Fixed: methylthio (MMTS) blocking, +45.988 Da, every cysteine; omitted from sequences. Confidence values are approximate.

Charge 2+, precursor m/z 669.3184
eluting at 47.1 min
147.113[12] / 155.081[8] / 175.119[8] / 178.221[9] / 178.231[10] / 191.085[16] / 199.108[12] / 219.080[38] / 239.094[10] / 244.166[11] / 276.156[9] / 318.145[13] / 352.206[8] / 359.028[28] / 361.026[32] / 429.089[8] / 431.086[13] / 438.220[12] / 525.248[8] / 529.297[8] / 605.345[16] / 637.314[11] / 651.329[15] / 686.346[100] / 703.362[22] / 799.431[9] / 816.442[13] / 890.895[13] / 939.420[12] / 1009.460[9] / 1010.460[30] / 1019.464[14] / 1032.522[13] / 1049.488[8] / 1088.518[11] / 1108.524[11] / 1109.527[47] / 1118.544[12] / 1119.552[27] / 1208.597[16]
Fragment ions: 147.113 = y1, 155.081 = b2-CH4SO, 191.085 = a2, 219.080 = b2, 276.156 = y2, 529.297 = y5, 637.314 = p-CH4SO++, 703.362 = y7, 816.442 = y8, 1032.522 = y10, 1119.552 = y11
Call: M[+15.9949]ASSELSSGPVEK - 99%
Modifications: oxidation on M1 | Elemental formula: C54H92N14O23S | Calculated monoisotopic mass: 1336.6180 Da | Error: +3.1 ppm | Bonds covered: 7 of 12 | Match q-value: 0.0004 | From protein: INO80 complex subunit C (Ino80c, Q8BHA0) | Organism: Mus musculus

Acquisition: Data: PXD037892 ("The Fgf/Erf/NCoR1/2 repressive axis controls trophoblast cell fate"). The sample is from Mus musculus. Recorded for this sample: strain: TSGFP trophoblast stem cell line; material: trophoblast stem cells; genotype: Tbl1x-3xFlag overexpression; treatment: PD0325901; dose: 3 µM; extract: anti-FLAG co-immunoprecipitation of nuclear extract, on-bead digest; method: Orbitrap Fusion Lumos. Protease used: trypsin. Fragmentation technique: HCD.